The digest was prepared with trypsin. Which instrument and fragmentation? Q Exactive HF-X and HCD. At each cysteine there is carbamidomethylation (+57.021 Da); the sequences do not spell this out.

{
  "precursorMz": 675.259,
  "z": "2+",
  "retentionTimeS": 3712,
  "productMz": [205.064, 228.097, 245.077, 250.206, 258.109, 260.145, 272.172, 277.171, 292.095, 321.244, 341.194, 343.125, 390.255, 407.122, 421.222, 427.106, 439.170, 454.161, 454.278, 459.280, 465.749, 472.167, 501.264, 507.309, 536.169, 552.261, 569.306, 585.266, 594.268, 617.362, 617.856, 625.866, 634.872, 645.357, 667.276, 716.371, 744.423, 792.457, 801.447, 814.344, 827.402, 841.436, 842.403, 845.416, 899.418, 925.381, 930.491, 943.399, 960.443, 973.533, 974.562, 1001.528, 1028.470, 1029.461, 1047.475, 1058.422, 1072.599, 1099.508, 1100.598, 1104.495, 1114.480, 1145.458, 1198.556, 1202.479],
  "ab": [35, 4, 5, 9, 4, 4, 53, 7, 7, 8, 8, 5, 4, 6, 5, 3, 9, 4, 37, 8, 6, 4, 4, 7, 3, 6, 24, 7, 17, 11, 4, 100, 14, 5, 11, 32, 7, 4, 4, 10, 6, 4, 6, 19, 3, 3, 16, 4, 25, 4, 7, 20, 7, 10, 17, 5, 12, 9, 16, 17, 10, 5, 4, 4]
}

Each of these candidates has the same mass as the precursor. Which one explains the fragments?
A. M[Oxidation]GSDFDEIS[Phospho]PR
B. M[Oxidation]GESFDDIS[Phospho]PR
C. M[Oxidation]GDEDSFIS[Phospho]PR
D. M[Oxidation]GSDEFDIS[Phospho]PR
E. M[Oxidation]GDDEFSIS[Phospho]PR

Answer: D
Matched b and y ions per candidate: 10 for A, 7 for B, 6 for C, 13 for D and 6 for E.

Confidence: 0.99
Ion assignments:
- b2, 205.064
- b3-CH4SO, 228.097
- int(DE), 245.077
- y2, 272.172
- b3, 292.095
- y3-H3PO4, 341.194
- b4-CH4SO, 343.125
- b4, 407.122
- y3, 439.170
- y4-H3PO4, 454.278
- b5-CH4SO, 472.167
- b5, 536.169
- y4, 552.261
- y5-H3PO4, 569.306
- y5, 667.276
- y6-H3PO4, 716.371
- y6, 814.344
- y7-H3PO4, 845.416
- y7-H2O, 925.381
- y7, 943.399
- y8-H3PO4, 960.443
- y9-H3PO4, 1047.475
- y8, 1058.422
- y10-H3PO4, 1104.495
- y9, 1145.458
- y10, 1202.479